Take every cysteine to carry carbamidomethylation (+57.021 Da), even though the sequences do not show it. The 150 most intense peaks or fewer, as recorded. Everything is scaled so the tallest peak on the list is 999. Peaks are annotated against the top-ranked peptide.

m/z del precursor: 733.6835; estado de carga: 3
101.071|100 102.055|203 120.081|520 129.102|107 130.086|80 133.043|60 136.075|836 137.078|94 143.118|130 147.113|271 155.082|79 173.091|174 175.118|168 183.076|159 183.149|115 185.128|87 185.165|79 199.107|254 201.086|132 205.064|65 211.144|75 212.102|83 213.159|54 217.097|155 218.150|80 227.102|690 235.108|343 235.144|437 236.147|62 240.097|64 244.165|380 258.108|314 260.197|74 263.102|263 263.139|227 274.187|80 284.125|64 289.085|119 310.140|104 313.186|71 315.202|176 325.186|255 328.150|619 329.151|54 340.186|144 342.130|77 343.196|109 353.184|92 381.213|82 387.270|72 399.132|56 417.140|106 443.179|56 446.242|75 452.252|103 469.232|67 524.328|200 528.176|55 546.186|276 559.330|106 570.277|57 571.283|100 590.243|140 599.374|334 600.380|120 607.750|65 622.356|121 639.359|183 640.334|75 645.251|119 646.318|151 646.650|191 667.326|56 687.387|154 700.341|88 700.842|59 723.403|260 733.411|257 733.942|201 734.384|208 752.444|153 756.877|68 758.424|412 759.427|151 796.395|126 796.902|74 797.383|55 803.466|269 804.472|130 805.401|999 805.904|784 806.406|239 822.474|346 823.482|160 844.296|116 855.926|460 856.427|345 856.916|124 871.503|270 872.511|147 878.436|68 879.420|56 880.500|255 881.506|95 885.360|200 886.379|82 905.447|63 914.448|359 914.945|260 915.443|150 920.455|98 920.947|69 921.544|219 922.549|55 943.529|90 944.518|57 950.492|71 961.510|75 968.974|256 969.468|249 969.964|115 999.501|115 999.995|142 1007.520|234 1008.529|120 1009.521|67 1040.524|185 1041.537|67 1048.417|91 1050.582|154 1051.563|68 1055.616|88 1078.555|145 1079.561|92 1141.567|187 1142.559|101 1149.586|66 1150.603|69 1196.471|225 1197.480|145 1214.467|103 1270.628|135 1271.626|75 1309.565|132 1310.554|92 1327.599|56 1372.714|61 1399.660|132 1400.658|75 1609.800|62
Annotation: y1 at 175.118, y2 at 274.187, y3 at 387.270, y4 at 524.328, y5 at 639.359, y6 at 752.444, y8 at 880.500, y9 at 1040.524, y10 at 1141.567, y11 at 1270.628, y12 at 1399.660, y12^2 at 700.341, y13^2 at 756.877, y14 at 1609.800, y14^2 at 805.401, y15^2 at 855.926, y16^2 at 920.455, y17^2 at 968.974, y17^3 at 646.318, b2 at 263.102, b5 at 590.243, y14-H2O^2 at 796.395, a2 at 235.108, internal PET-H2O at 310.140, internal PET at 328.150, internal PLE at 340.186, internal DPE at 342.130, internal DPET at 443.179, internal PLEE at 469.232, internal PLEET at 570.277, internal PETPLE at 667.326, imm(E) at 102.055, imm(F) at 120.081, imm(C(cam)) at 133.043, internal PET+i at 329.151, y17^3+i at 646.650, y12^2+i at 700.842, y14-H2O^2+i at 796.902, y14^2+i at 805.904, y14^2+2i at 806.406, y15^2+i at 856.427, y8+i at 881.506, y17^2+i at 969.468, y17^2+2i at 969.964, y11+i at 1271.626, y12+i at 1400.658
Peptide: FDPETPLEETCGALDHIVR
Confidence: 0.99
Runners-up: none
Formula: C95H147N25O33S | Precursor error: -1.2 ppm | Bond coverage: 16 of 18 | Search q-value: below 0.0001 | Measured neutral mass: 2198.029 Da
Probable second peptide in the scan: EAGIGSSSHSADDILAQLMAPK [z=3] - y1 at 147.113, b2 at 201.086, y2 at 244.165, b3 at 258.108, y3 at 315.202, y4 at 446.242, y5 at 559.330, y6 at 687.387, y7 at 758.424, y8 at 871.503, y13 at 1372.714

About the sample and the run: Proteolysis was carried out with trypsin. The fragmentation method was HCD, and the measurements were made on Orbitrap Exploris 480.